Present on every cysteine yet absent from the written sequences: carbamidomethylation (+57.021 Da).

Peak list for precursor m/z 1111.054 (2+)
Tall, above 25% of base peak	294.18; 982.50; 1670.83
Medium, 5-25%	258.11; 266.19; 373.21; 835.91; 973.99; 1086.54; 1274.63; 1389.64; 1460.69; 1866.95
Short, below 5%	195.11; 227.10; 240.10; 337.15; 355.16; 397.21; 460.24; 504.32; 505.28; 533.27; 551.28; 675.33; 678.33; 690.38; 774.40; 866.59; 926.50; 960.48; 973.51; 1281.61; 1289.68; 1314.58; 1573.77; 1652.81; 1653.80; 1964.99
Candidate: EQPPVPLADSTPNTVNTSPEK (99%)
PTMs: none
Elemental formula: C95H153N25O36
Intensity explained: 90%
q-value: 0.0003
Measured neutral mass: 2220.093 Da
Ions assigned:
| m/z | ion |
|---|---|
| 195.11 | internal-PP |
| 227.10 | internal-PE |
| 240.10 | b2-H2O+ |
| 258.11 | b2+ |
| 294.18 | internal-PPV |
| 337.15 | b3-H2O+ |
| 355.16 | b3+ |
| 373.21 | y3+ |
| 397.21 | internal-PLAD |
| 460.24 | y4+ |
| 504.32 | internal-PPVPL |
| 533.27 | b5-H2O+ |
| 551.28 | b5+ |
| 675.33 | y6+ |
| 774.40 | y7+ |
| 835.91 | y16++ |
| 973.51 | y19-H2O++ |
| 973.99 | y19-NH3++ |
| 982.50 | y19++ |
| 1086.54 | y10+ |
| 1274.63 | y12+ |
| 1389.64 | y13+ |
| 1460.69 | y14+ |
| 1573.77 | y15+ |
| 1652.81 | y16-H2O+ |
| 1653.80 | y16-NH3+ |
| 1670.83 | y16+ |
| 1866.95 | y18+ |

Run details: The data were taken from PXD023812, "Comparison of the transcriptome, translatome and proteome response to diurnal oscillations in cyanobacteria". Organism: Synechocystis sp. PCC 6803 substr. GT-I. Digestion: trypsin. Recorded with HCD fragmentation (instrument: Q Exactive HF).